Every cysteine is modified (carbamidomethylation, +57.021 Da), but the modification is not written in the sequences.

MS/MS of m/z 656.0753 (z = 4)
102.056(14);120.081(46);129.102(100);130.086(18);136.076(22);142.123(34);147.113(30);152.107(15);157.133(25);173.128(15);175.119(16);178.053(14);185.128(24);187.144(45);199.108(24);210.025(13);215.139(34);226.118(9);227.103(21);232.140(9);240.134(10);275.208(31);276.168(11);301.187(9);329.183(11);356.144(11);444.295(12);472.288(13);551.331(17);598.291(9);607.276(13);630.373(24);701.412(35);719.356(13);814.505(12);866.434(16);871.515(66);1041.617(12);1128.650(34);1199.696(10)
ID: LTPEEIERMVNDAEKFAEEDKK (weak)
Explained peaks: y1 at 147.113 | y2 at 275.208 | y6 at 719.356 | b2 at 215.139 | y1-H2O at 129.102 | y1-NH3 at 130.086 | a2 at 187.144 | internal AEK at 329.183 | internal PEE at 356.144 | Imm-E at 102.056 | Imm-F at 120.081

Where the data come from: This sample is of Homo sapiens origin. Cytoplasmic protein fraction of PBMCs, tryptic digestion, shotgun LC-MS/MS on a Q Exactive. Conditions of this sample: material: peripheral blood mononuclear cells; treatment: inflammatory stimulation; extract: cytoplasmic protein fraction; method: Q Exactive, shotgun LC-MS/MS. Peptides were produced with trypsin as the protease. The method of fragmentation was HCD.